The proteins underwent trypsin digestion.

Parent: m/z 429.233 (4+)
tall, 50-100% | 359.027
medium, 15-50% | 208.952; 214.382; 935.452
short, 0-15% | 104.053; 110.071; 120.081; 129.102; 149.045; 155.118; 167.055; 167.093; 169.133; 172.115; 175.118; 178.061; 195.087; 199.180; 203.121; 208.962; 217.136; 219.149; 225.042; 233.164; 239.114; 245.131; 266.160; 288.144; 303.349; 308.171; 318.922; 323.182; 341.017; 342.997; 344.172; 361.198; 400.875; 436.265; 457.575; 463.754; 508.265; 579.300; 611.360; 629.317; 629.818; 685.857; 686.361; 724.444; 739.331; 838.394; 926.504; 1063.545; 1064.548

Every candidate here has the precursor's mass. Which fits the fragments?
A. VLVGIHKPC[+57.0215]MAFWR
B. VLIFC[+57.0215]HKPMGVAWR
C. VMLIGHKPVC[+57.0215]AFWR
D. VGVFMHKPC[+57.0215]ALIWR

Candidate C, VMLIGHKPVC[+57.0215]AFWR. In terms of matched b and y ions, the counts are 4 for A, 3 for B, 12 for C and 2 for D.

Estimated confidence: 0.99
Interpreted peaks: 104.053 (Imm-M), 110.071 (Imm-H), 120.081 (Imm-F), 175.118 (y1), 203.121 (a2), 308.171 (internal IGH), 323.182 (internal GHK), 344.172 (y2-NH3), 361.198 (y2), 400.875 (y9+++), 436.265 (internal IGHK), 457.575 (y11+++), 508.265 (y3), 579.300 (y4), 629.317 (y10++), 685.857 (y11++), 686.361 (y11++ 13C), 739.331 (y5), 838.394 (y6), 935.452 (y7), 1063.545 (y8)